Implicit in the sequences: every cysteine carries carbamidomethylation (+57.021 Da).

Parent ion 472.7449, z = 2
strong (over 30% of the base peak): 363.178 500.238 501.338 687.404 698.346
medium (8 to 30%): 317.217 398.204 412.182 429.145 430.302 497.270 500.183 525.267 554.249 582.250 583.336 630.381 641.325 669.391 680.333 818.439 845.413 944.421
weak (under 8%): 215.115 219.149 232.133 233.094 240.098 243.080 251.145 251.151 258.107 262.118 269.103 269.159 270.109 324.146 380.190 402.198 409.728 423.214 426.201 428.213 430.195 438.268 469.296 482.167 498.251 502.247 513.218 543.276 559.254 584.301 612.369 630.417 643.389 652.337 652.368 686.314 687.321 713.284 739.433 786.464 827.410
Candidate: VFGGSVELH
Probability correct: 0.99
PTMs: none
Elemental formula: C43H65N11O13
Calculated mass: 943.4763 Da
Backbone bonds with an ion: 7 of 8
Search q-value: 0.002
Termini: one end was not made by the enzyme
Residues whose order the peaks leave open: L8-H9
Explained peaks:
| m/z | ion |
|---|---|
| 269.159 | y2 |
| 398.204 | y3 |
| 497.270 | y4 |
| 584.301 | y5 |
| 641.325 | y6 |
| 698.346 | y7 |
| 845.413 | y8 |
| 423.214 | y8++ |
| 251.151 | y2-H2O |
| 380.190 | y3-H2O |
| 680.333 | y7-H2O |
| 827.410 | y8-H2O |
| 219.149 | a2 |
| 262.118 | internal-FGG |

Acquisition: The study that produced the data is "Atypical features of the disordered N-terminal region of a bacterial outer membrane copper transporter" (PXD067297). Organism of origin: Caulobacter vibrioides NA1000. Sample conditions: strain: NA1000; medium: PYE. Digestion: trypsin. Instrument = timsTOF Pro.